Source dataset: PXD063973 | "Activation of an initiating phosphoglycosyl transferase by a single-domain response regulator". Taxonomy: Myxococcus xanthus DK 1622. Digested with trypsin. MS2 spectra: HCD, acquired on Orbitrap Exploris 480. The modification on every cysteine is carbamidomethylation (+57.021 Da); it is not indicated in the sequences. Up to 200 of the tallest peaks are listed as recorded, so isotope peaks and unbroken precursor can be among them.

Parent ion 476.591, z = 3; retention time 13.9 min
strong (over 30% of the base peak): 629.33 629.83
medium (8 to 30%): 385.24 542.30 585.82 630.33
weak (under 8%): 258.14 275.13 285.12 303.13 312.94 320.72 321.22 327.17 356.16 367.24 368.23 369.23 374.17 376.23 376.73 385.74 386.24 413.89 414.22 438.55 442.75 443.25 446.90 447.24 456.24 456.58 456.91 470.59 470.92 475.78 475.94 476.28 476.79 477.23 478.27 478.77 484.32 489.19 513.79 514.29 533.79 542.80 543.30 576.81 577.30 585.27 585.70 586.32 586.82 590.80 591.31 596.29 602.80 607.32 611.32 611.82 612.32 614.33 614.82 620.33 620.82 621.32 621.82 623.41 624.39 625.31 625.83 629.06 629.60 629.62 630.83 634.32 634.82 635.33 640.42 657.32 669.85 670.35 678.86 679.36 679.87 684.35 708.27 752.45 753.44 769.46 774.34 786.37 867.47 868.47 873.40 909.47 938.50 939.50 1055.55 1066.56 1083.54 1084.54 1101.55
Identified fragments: 484.32 [y4] | 640.42 [y5] | 320.72 [y5 2+] | 769.46 [y6] | 385.24 [y6 2+] | 442.75 [y7 2+] | 478.27 [y8 2+] | 513.79 [y9 2+] | 542.30 [y10 2+] | 585.82 [y11 2+] | 629.33 [y12 2+] | 258.14 [b3] | 367.24 [y3-H2O] | 368.23 [y3-NH3] | 752.45 [y6-NH3] | 376.23 [y6-H2O 2+] | 376.73 [y6-NH3 2+] | 867.47 [y7-NH3] | 938.50 [y8-NH3] | 1066.56 [y10-NH3] | 533.79 [y10-NH3 2+] | 576.81 [y11-H2O 2+] | 577.30 [y11-NH3 2+] | 620.33 [y12-H2O 2+] | 670.35 [y13-NH3 2+] | 327.17 [b4-H2O] | 470.59 [p-H2O 3+] | 303.13 [internal SSGA] | 321.22 [y5 2+ 13C] | 369.23 [y3-NH3 13C] | 385.74 [y6 2+ 13C] | 386.24 [y6 2+ 13C2] | 443.25 [y7 2+ 13C] | 470.92 [p-H2O 3+ 13C] | 478.77 [y8 2+ 13C] | 514.29 [y9 2+ 13C] | 542.80 [y10 2+ 13C] | 543.30 [y10 2+ 13C2] | 586.32 [y11 2+ 13C] | 586.82 [y11 2+ 13C2] | 620.82 [y12-H2O 2+ 13C] | 629.83 [y12 2+ 13C] | 630.33 [y12 2+ 13C2] | 630.83 [y12 2+ 13C3] | 753.44 [y6-NH3 13C] | 868.47 [y7-NH3 13C] | 939.50 [y8-NH3 13C]
ID: AVSSGAADERVPLR - 99%
Modified residues: none
Elemental formula: C59H102N20O21
Theoretical neutral mass: 1426.7528 Da
Share of listed intensity explained: 87%
Backbone bonds with an ion: 9 of 13
Protein match: Dihydrolipoamide acetyltransferase component of pyruvate dehydrogenase complex (MXAN_4217, Q1D4N1)
Position in protein: 176-189
Specificity: one end was not made by the enzyme
Order not fixed by the main ion series: A1-V2, V11-R14